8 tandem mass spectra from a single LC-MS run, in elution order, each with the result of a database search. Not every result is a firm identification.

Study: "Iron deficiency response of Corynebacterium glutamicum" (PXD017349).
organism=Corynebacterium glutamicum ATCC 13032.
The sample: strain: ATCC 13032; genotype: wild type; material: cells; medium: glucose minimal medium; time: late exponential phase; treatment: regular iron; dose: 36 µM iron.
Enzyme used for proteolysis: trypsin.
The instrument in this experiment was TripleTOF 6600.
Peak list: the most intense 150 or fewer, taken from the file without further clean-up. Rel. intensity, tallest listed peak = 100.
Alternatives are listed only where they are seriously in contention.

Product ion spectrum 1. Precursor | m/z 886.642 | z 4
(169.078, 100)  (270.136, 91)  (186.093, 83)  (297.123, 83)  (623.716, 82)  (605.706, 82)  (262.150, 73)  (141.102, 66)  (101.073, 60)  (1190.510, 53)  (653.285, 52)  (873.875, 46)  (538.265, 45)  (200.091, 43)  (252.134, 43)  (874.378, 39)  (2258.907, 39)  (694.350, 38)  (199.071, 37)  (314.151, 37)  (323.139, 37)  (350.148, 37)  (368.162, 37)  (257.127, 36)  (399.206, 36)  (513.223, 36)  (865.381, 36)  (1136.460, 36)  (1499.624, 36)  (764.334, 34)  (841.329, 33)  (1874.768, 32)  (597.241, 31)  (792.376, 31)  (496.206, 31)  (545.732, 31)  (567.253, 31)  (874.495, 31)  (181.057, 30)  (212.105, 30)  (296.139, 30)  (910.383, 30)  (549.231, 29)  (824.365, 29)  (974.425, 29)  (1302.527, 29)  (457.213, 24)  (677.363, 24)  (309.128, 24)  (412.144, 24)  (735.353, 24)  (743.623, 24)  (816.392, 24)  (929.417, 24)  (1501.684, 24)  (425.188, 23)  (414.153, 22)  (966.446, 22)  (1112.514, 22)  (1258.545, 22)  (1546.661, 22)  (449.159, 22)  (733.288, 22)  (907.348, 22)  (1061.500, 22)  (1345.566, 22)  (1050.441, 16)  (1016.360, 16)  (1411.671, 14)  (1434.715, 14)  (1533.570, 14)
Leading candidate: ESAPATENTQGQAQGQAQGQAQGDEHDDRFESR, weak, 60%
Precursor neutral mass: 3542.539 Da
Ions assigned: 262.150 [y2], 538.265 [y4], 694.350 [y5], 1190.510 [y9], 653.285 [y10 2+], 873.875 [y15 2+], 1874.768 [y16], 792.376 [y6-NH3], 1345.566 [y11-NH3], 199.071 [b2-H2O], 874.378 [y15 2+ iso1]

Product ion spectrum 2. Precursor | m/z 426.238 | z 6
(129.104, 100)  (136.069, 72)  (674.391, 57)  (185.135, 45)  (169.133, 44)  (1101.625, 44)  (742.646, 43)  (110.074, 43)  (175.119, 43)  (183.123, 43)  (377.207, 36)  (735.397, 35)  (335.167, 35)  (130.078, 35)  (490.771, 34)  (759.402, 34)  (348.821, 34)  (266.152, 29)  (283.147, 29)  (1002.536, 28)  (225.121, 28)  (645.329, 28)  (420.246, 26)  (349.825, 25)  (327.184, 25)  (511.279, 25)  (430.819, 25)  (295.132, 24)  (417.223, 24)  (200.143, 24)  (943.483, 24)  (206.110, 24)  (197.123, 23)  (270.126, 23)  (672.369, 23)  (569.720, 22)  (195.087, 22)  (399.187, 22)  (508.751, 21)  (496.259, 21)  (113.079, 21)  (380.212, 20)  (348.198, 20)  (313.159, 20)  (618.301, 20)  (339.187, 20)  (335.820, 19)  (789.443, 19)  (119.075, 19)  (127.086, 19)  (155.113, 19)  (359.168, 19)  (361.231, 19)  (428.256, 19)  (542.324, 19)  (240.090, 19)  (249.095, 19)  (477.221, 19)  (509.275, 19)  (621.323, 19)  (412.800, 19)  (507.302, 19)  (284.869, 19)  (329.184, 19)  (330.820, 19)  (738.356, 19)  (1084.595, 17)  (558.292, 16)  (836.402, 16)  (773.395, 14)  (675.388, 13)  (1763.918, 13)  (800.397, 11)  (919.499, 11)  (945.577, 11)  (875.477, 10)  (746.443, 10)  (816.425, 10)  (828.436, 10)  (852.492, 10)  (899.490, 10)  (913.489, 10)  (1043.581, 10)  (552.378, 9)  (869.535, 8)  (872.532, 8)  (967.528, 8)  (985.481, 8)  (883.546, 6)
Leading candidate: unknown
Precursor neutral mass: 2551.384 Da

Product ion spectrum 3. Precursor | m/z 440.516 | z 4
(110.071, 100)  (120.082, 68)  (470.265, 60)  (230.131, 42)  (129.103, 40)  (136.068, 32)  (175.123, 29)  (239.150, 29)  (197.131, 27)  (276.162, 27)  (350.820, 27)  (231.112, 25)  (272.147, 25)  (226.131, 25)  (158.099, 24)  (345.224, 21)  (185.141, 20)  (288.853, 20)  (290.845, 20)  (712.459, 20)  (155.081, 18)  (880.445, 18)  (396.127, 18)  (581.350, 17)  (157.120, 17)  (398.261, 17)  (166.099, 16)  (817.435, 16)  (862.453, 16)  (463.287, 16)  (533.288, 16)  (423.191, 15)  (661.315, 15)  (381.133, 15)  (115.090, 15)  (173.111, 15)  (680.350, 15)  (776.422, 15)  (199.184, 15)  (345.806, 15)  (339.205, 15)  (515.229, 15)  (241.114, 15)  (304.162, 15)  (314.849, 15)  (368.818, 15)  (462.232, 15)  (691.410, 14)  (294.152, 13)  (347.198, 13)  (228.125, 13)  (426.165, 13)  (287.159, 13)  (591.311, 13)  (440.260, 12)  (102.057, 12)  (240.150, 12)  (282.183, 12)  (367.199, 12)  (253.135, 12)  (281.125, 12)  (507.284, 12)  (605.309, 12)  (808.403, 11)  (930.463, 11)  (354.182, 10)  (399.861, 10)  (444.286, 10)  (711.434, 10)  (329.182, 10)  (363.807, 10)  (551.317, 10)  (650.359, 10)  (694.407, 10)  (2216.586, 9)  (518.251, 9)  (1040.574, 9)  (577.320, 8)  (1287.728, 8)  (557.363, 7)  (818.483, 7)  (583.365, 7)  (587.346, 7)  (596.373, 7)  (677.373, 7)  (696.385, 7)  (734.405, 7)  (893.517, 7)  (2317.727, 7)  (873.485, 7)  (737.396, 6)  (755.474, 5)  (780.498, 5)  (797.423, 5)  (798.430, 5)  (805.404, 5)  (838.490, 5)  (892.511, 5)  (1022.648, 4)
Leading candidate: VRVDIHTARPGIVIGR, moderate, 75%
Precursor neutral mass: 1758.035 Da
Ions assigned: 345.224 [y3], 444.286 [y4], 470.265 [b4], 583.365 [b5], 892.511 [b8], 694.407 [y13-NH3 2+], 239.150 [b2-NH3], 110.071 [immonium H]

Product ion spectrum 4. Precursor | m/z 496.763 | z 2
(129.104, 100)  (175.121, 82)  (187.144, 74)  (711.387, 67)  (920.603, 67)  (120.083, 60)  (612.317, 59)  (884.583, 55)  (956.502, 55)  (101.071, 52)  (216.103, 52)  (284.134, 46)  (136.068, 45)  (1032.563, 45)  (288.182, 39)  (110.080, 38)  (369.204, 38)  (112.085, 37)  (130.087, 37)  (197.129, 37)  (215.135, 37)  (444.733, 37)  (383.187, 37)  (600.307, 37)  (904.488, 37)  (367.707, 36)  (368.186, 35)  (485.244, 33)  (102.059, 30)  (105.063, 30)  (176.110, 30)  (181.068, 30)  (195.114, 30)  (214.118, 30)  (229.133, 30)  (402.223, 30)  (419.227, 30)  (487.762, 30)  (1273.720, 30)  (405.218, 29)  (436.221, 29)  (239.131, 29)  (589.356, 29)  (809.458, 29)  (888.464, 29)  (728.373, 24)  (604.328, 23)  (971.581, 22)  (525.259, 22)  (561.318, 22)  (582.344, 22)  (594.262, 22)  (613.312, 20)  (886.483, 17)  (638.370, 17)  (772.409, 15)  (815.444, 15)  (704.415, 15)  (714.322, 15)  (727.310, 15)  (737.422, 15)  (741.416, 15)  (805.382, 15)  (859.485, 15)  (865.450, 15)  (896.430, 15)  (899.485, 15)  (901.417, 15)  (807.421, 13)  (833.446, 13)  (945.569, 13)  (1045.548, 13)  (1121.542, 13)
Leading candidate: no confident match
Precursor neutral mass: 991.511 Da

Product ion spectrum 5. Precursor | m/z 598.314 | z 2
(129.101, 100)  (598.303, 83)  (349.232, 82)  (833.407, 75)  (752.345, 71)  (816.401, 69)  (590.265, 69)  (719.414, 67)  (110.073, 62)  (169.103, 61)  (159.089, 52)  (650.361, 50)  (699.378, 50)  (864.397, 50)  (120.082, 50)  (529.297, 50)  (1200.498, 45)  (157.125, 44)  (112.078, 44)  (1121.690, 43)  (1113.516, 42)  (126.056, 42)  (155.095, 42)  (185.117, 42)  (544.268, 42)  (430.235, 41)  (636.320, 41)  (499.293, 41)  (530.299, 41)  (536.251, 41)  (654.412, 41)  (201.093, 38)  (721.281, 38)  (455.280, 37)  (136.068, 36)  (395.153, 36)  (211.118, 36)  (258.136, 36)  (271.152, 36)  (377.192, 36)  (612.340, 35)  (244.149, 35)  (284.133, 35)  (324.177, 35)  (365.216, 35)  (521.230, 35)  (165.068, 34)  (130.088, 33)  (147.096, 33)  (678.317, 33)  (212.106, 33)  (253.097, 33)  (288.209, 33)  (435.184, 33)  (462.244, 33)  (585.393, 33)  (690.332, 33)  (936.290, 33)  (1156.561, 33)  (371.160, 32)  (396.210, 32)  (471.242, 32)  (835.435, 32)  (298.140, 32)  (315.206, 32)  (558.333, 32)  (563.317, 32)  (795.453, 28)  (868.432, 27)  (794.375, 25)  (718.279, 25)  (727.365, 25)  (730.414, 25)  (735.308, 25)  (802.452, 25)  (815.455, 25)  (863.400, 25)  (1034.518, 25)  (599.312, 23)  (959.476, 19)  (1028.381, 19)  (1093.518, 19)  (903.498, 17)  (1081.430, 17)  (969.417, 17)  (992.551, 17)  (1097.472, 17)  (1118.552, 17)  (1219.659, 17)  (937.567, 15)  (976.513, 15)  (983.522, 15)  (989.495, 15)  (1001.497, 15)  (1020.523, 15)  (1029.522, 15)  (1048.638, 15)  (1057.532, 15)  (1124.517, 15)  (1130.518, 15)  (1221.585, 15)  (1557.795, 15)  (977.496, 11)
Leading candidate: none found
Precursor neutral mass: 1194.613 Da

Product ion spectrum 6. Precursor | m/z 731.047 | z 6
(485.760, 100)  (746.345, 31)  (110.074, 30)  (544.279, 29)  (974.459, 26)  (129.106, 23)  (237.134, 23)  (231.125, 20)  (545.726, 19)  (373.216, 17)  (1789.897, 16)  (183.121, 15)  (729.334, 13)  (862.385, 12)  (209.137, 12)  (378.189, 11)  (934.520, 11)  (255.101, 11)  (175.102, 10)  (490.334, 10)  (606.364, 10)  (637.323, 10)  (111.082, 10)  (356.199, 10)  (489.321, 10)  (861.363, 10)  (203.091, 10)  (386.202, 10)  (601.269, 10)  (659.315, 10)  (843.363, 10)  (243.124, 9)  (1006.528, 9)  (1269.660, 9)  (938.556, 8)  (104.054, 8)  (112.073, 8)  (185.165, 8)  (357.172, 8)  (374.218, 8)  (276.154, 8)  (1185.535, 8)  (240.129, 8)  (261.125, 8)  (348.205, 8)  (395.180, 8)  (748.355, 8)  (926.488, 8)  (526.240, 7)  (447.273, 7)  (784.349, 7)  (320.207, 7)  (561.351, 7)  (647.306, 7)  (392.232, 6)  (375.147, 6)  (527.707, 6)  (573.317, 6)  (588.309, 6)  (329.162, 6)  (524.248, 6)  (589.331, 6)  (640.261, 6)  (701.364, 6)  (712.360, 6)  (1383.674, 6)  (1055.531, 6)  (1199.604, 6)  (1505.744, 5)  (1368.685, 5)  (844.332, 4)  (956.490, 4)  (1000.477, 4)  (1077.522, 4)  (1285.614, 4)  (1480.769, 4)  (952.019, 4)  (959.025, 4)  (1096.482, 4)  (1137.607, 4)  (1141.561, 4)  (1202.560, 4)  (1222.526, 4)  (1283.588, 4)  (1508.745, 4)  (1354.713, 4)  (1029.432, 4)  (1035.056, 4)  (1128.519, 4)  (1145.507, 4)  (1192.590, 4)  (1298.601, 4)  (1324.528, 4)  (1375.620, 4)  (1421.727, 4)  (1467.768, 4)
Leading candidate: no peptide assigned
Precursor neutral mass: 4380.238 Da

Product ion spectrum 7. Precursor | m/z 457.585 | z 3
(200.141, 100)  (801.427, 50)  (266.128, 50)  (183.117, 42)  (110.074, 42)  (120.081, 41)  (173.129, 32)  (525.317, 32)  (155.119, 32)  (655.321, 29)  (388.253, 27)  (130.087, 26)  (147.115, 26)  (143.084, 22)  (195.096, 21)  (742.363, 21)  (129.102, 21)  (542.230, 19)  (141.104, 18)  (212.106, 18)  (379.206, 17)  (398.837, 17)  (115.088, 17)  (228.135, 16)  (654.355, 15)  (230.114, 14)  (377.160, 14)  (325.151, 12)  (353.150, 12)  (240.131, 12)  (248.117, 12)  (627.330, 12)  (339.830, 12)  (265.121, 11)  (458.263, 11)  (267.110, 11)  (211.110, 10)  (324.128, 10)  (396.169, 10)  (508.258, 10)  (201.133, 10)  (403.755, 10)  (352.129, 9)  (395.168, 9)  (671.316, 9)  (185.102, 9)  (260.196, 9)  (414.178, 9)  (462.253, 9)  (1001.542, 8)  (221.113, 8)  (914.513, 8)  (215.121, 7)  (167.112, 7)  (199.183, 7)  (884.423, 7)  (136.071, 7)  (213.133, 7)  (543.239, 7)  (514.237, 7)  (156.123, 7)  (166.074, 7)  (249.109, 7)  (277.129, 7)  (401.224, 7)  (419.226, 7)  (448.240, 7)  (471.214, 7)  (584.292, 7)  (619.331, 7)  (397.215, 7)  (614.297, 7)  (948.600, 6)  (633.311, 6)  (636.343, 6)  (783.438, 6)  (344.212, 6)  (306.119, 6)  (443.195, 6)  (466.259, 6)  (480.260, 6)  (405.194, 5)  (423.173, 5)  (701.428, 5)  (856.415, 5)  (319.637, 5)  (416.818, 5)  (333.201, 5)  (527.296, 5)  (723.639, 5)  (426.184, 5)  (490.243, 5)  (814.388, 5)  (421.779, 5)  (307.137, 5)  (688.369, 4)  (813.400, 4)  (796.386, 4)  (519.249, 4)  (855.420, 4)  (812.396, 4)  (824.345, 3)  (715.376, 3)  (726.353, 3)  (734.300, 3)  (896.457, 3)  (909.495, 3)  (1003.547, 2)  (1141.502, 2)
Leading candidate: no reliable match
Precursor neutral mass: 1369.733 Da

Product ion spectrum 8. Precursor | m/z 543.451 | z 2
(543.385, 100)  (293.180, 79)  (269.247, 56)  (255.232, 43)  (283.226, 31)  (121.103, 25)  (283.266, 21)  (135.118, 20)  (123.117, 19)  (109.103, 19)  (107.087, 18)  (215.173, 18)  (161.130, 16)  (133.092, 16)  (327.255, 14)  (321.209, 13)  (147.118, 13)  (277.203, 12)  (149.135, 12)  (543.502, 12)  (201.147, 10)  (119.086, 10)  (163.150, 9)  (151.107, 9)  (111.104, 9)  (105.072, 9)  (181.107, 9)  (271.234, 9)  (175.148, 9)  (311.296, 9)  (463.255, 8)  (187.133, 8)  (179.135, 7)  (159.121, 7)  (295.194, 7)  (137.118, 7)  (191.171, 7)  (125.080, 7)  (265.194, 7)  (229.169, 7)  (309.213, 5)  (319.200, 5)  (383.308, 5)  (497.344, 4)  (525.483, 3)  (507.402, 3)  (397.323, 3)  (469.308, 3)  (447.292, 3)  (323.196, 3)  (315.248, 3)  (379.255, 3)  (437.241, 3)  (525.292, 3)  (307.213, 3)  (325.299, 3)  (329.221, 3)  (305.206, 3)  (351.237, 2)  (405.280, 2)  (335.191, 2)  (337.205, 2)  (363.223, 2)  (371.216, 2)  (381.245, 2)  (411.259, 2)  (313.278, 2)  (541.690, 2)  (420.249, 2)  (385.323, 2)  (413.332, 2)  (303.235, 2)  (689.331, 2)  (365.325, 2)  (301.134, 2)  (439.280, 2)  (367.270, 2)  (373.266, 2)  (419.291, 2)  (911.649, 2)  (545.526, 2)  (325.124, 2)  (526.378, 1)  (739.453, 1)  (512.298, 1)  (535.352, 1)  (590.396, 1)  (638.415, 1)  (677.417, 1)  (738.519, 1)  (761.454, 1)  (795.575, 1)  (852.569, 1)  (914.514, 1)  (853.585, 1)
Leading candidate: unidentified
Precursor neutral mass: 1084.887 Da